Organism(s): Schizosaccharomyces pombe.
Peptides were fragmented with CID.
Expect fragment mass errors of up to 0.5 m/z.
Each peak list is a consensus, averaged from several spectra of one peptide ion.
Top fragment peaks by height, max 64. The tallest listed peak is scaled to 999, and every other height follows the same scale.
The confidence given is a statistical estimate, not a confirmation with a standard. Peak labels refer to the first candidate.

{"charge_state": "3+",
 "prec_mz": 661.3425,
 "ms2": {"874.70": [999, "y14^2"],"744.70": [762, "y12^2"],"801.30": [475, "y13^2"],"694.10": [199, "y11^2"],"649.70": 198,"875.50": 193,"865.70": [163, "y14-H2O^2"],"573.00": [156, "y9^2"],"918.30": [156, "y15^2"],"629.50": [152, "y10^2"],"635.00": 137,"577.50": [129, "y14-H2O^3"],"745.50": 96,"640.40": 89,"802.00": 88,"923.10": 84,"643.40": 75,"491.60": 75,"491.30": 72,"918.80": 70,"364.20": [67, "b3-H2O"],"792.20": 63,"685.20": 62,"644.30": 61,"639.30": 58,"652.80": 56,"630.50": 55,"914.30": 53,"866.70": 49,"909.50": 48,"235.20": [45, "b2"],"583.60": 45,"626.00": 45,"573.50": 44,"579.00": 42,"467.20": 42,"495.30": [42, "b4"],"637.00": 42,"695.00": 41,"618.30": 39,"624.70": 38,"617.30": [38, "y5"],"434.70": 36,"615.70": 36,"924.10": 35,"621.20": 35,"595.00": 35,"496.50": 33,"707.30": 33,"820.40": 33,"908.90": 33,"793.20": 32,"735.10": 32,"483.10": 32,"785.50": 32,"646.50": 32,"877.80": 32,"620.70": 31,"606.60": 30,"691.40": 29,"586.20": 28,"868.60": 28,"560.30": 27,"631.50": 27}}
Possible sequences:
1. FSFLTELYINHNNLTR (confidence 99%)
Mods: none | Bond coverage: 8 of 15 | From protein: CCR4-Not complex 3'-5'-exoribonuclease subunit Ccr4 (ccr4, O74874) | Protein positions: 180-195 | Organism: Schizosaccharomyces pombe